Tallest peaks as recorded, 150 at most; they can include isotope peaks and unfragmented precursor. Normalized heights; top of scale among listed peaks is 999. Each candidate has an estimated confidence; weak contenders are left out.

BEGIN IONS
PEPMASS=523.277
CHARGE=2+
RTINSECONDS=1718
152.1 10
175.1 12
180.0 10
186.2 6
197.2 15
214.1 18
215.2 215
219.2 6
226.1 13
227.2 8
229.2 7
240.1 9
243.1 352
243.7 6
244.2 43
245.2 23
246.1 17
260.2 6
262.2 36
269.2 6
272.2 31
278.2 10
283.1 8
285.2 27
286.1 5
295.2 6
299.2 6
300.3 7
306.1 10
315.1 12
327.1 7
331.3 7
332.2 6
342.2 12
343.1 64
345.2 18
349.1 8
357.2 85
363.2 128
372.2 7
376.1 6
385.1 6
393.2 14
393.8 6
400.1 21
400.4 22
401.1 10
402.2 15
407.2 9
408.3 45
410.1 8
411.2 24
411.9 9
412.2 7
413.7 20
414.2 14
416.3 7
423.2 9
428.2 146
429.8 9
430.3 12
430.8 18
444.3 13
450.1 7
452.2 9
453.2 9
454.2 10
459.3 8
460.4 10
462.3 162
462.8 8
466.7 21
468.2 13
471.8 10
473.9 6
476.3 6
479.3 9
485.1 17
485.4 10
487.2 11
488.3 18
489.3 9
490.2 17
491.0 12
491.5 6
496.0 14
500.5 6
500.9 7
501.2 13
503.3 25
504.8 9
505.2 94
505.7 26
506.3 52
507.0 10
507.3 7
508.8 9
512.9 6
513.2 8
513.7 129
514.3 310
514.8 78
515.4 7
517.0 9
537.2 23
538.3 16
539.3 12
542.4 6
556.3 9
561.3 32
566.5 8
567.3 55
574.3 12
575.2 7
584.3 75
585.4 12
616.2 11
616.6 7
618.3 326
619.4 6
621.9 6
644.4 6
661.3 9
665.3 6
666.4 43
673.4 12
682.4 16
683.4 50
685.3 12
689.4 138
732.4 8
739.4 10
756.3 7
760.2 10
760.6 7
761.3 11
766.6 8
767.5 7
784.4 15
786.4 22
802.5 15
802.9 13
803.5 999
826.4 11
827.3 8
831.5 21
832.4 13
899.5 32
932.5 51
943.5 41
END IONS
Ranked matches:
#1 LENAGVVTDK, high, 99%
Modifications: none
Monoisotopic mass: 1044.5451 Da
Matched intensity: 64%
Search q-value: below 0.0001
Protein: Glutathione-disulfide reductase (AB1Y20_002319, A0AB34JAR2)
Measured neutral mass: 1044.539 Da
Order not shown by the fragments: none
Peaks accounted for: a2 (215.2); b2 (243.1); y2 (262.2); b3 (357.2); y3 (363.2); b4-NH3 (411.2); b4 (428.2); y4 (462.3); y9^2 (466.7); p-H2O^2 (514.3); y5 (561.3); b6-NH3 (567.3); b6 (584.3); b6+i (585.4); y6 (618.3); y6+i (619.4); b7-NH3 (666.4); b7 (683.4); y7 (689.4); y8-NH3 (786.4); y8 (803.5); b9 (899.5); y9 (932.5)

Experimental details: The sample was prepared from Prymnesium parvum. Sample conditions: strain: 12B1; material: lyophilized cell pellet; extract: tryptic peptides (urea/SDS lysate). Digested with trypsin. Spectra were acquired by CID fragmentation; the instrument was Orbitrap Fusion. Fragments were measured at unit resolution, so match them within 0.5 m/z.